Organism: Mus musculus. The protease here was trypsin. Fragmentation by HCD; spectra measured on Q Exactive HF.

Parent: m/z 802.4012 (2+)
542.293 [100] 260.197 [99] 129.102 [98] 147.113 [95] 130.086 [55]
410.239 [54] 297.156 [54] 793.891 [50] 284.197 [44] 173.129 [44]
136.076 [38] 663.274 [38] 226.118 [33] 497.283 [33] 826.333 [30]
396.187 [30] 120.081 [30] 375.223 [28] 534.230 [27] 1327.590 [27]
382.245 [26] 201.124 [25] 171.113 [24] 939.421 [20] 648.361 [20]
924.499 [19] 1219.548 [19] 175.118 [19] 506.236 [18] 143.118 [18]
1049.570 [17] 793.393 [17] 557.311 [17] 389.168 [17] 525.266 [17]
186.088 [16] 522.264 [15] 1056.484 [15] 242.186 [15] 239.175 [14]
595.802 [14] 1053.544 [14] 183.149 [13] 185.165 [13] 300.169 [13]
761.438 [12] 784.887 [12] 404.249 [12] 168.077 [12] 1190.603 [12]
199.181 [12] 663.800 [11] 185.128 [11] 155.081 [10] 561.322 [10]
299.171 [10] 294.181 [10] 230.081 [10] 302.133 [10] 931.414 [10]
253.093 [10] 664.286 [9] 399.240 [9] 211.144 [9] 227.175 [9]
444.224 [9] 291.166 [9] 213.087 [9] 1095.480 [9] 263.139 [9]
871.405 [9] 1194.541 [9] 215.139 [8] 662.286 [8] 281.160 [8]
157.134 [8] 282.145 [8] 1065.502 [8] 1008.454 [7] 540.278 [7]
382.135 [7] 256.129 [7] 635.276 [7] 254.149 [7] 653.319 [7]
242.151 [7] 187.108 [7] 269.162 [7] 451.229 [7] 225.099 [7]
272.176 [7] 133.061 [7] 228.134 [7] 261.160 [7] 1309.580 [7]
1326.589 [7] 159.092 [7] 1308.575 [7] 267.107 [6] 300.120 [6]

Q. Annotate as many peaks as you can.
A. 147.113 y1 +K, 260.197 y2 +L, 375.223 y3 +D, 561.322 y5 +SV, 648.361 y6 +S, 761.438 y7 +L, 924.499 y8 +Y, 1053.544 y9 +E, 1190.603 y10 +H, 595.802 y10²⁺, 653.319 y11²⁺ +D, 186.088 b2 +QG, 299.171 b3 +I, 129.102 y1-H2O, 130.086 y1-NH3, 242.186 y2-H2O, 168.077 b2-H2O, 281.160 b3-H2O, 282.145 b3-NH3, 396.187 b4-H2O, 534.230 b5-NH3, 662.286 b6-H2O, 663.274 b6-NH3, 826.333 b7-NH3, 939.421 b8-NH3, 1326.589 b12-H2O, 1327.590 b12-NH3, 663.800 b12-H2O²⁺, 664.286 b12-NH3²⁺, 793.393 p-H2O²⁺, 793.891 p-NH3²⁺, 302.133 internal-SVD, 382.135 internal-DHE, 389.168 internal-SSVD, 136.076 imm Y

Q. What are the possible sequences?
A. QGIDHEYLSSVDLK (secure, 99%)

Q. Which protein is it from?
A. Peroxisomal sarcosine oxidase (Pipox, Q9D826), residues 113 to 126.